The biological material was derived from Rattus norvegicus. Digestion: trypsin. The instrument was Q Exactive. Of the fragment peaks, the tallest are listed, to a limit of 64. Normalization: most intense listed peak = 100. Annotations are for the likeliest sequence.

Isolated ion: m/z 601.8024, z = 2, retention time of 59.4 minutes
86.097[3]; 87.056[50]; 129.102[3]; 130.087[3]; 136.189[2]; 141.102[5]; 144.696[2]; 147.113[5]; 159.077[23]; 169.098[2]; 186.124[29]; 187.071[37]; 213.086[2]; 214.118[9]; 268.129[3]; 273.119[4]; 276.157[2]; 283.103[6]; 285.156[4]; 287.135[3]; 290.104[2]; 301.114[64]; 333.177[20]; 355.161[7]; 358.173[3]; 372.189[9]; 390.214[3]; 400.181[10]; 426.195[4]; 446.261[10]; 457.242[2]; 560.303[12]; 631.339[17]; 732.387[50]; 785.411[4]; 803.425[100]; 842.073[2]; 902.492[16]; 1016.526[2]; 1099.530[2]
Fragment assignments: 147.113 [y1 +K], 276.157 [y2 +E], 333.177 [y3 +G], 446.261 [y4 +L], 560.303 [y5 +N], 631.339 [y6 +A], 732.387 [y7 +T], 803.425 [y8 +A], 902.492 [y9 +V], 1016.526 [y10 +N], 187.071 [b2 +DA], 301.114 [b3 +N], 400.181 [b4 +V], 129.102 [y1-H2O], 130.087 [y1-NH3], 785.411 [y8-H2O], 283.103 [b3-H2O], 159.077 [a2], 273.119 [a3], 372.189 [a4], 186.124 [int. NV-CO], 214.118 [int. NV], 285.156 [int. ANV], 287.135 [int. TAN], 358.173 [int. ATAN], 86.097 [imm(L/I)], 87.056 [imm(N)]
Leading candidate: DANVATANLGEK (0.99)
Formula: C49H83N15O20
Calculated mass: 1201.5939 Da
Precursor mass error: -3.0 ppm
Explained intensity: 93%
Backbone bonds with an ion: 10 of 11
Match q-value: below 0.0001
Organism: Rattus norvegicus
Stretches of unproven order: D1-A2